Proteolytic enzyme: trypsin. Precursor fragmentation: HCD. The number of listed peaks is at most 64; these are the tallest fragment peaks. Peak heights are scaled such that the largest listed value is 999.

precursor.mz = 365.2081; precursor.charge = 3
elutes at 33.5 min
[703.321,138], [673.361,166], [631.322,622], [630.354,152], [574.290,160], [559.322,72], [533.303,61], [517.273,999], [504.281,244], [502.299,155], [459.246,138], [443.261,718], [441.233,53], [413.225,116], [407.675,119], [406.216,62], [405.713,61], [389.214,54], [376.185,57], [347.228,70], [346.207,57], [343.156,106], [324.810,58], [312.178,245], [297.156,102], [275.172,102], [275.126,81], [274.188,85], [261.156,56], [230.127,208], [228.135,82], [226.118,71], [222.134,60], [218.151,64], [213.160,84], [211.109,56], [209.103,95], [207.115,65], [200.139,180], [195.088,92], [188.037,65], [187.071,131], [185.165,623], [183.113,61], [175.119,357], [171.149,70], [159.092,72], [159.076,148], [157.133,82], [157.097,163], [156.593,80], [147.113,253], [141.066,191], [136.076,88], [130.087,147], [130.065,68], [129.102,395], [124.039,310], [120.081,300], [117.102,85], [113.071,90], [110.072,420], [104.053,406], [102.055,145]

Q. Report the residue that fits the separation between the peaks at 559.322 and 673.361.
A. The gap comes to 114.039. The residue that fits is asparagine (N), residue mass 114.043.

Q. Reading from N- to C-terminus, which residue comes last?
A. Arginine, symbol R.

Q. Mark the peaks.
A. y1 (175.119); y2 (274.188); y4 (502.299); y5 (559.322); y6 (673.361); y7++ (405.713); y8++ (441.233); b2 (213.160); a2 (185.165); E immonium (102.055); H immonium (110.072); y7++ M+1 (406.216)

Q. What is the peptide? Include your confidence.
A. VIAHNGVEVR
Confidence: 99%
Could also be: none

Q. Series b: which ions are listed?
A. b2.

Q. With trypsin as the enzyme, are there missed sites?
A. No missed sites.